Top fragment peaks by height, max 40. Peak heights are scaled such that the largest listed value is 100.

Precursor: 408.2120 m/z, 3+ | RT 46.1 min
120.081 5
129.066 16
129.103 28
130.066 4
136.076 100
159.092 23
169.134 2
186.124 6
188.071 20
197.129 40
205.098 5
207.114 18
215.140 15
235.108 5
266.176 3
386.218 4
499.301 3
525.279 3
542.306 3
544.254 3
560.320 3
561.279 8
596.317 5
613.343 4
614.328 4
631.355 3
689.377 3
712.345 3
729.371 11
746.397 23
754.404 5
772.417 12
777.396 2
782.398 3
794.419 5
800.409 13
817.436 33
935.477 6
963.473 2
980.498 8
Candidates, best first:
  EIYAGKKNNW	99%
Elemental formula: C56H83N15O16
Theoretical neutral mass: 1221.6142 Da
Error: -0.0 ppm
Matched intensity: 63%
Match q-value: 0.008
Protein's organism: Homo sapiens
Measured neutral mass: 1221.614 Da
Order taken from the database: E1-I2, K7-N9
Peak identities:
- 205.098: y1
- 561.279: y4
- 689.377: y5
- 746.397: y6
- 817.436: y7
- 980.498: y8
- 544.254: y4-NH3
- 729.371: y6-NH3
- 800.409: y7-NH3
- 963.473: y8-NH3
- 215.140: a2
- 129.066: int(AG)
- 186.124: int(GK)
- 207.114: int(YA-CO)
- 235.108: int(YA)
- 136.076: immonium Y
- 159.092: immonium W

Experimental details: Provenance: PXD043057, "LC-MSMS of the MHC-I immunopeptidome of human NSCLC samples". Origin (species): Homo sapiens. The sample: material: lung tumor tissue; clinical group: non-small cell lung carcinoma; extract: MHC class I immunoprecipitation (W6/32), eluted peptides. Protease: none. Source instrument: orbitrap.